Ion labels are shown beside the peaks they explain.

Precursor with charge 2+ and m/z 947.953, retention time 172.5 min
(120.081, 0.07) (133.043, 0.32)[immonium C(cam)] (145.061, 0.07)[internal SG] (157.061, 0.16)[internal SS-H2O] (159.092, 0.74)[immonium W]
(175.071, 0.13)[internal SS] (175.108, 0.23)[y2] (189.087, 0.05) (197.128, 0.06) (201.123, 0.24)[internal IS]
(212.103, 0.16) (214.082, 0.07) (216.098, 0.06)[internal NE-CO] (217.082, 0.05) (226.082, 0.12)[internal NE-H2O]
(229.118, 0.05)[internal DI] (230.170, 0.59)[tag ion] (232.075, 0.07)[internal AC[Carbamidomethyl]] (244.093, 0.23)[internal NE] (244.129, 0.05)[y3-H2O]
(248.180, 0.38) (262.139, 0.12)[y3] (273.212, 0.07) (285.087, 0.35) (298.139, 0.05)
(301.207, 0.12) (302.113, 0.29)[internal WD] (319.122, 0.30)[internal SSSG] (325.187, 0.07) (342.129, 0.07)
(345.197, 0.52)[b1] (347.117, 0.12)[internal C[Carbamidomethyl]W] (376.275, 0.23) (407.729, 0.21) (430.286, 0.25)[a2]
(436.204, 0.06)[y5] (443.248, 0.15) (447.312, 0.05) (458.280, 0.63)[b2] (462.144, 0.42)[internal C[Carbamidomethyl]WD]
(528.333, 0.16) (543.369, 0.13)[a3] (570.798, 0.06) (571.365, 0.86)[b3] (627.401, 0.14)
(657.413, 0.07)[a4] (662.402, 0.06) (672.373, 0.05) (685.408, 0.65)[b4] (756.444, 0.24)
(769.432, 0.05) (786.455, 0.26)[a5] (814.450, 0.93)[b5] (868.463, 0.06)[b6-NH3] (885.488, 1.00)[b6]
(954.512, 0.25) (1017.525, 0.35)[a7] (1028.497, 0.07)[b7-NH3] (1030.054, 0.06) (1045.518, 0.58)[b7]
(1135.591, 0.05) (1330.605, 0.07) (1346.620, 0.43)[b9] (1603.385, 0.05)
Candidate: [TMT6plex]-DLINEAC[Carbamidomethyl]WDISSSGV
Assignment confidence: high, 99%
Modifications: a TMT 6/10/11-plex tag on the N-terminus and carbamidomethylation on C7 | Calculated monoisotopic mass: 1893.8981 Da | Intensity explained: 76% | Bonds covered: 11 of 14 | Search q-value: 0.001 | Precursor neutral mass: 1893.891 Da

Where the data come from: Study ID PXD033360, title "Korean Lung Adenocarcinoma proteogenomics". Organism(s): Homo sapiens. Experimental condition: material: lung tissue; clinical group: never-smoker lung adenocarcinoma without EGFR or ALK alteration; extract: tryptic peptides, high-pH reversed-phase fraction, global proteome; fraction: 5. The peptides come from proteins digested with trypsin. MS2 spectra: HCD, acquired on Q Exactive.